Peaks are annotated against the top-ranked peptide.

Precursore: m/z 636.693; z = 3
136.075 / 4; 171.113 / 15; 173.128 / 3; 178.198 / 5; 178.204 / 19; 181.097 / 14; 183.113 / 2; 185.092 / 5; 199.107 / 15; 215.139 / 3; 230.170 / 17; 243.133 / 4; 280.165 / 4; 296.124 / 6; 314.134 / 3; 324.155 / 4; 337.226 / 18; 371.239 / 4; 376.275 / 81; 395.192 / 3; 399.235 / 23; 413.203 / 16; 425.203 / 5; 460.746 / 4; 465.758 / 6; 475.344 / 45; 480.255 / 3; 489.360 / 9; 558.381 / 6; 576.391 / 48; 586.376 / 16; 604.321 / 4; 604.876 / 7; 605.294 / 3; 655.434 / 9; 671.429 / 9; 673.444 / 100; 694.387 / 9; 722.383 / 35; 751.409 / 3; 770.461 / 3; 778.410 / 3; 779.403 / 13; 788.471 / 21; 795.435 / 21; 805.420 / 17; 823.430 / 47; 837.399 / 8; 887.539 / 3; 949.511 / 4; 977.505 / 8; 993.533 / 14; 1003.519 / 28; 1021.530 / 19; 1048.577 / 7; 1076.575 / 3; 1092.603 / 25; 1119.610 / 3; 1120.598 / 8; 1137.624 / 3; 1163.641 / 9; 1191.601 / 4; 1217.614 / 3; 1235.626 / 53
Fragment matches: y4 673.444, y1 376.275, b11 1235.626, y3 576.391, b7 823.430, y2 475.344, b6 722.383, b9-H2O 1003.519, a10 1092.603, b3 399.235, a7 795.435, y5 788.471, b9 1021.530, y4²⁺ 337.226, intact tag 230.170, b7-H2O 805.420, internal PTVD 413.203, internal TP-CO 171.113, internal TP 199.107, internal TP-H2O 181.097, a9 993.533, y4-H2O 655.434, a6 694.387, b10 1120.598, y3-H2O 558.381, internal DPT-H2O 296.124, internal PPET 425.203, b8²⁺ 460.746, b2 243.133, internal PPE 324.155, a3 371.239, a2 215.139, internal DPT 314.134, y6 887.539, b11-H2O 1217.614, y5-H2O 770.461, internal ERPP 480.255
First choice: LERPPETPTVDPTVK(+229.16) - 0.99
Elemental formula: C82[13C]4H143N20[15N]O27
Calculated mass: 1907.0567 Da
Matched intensity: 82%
Bond coverage: 11 of 14
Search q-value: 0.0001
Protein: Chromodomain-helicase-DNA-binding protein 4 (Chd4, Q6PDQ2)
Neutral mass: 1907.057 Da
Residues whose order the peaks leave open: L1-E2, P4-E6

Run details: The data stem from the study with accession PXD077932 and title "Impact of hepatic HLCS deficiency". Species: Mus musculus. Conditions of this sample: run type: fraction series; material: liver; genotype: Hlcs floxed; time: 24 h fasted; tmt mix: eGFP-injected control and iCre-injected Hlcs liver knockout; fraction: 11. The enzyme used for digestion was trypsin. Fragmentation: HCD; instrument: Orbitrap Fusion Lumos.